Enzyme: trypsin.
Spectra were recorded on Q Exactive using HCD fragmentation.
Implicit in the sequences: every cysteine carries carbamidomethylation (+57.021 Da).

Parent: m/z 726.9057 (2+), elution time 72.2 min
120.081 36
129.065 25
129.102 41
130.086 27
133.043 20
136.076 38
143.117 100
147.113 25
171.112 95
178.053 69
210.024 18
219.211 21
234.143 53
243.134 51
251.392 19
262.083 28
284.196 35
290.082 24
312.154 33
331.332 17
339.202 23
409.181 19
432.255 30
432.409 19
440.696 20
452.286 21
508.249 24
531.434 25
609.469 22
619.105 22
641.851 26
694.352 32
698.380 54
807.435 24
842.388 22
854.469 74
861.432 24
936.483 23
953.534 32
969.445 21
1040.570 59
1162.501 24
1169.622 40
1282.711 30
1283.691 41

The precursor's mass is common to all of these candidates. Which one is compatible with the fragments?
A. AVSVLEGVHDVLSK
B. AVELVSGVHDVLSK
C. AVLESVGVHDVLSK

AVLESVGVHDVLSK, choice C. The counts of b and y ions that match are 7 for A, 8 for B and 11 for C.

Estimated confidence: 99%
Explained peaks: y1 147.11; y2 234.14; y6 698.38; y8 854.47; y9 953.53; y10 1040.57; y11 1169.62; y12 1282.71; y12^2 641.85; b2 171.11; b3 284.20; y1-18 129.10; y1-17 130.09; a2 143.12; internal LE 243.13; internal GVHD 409.18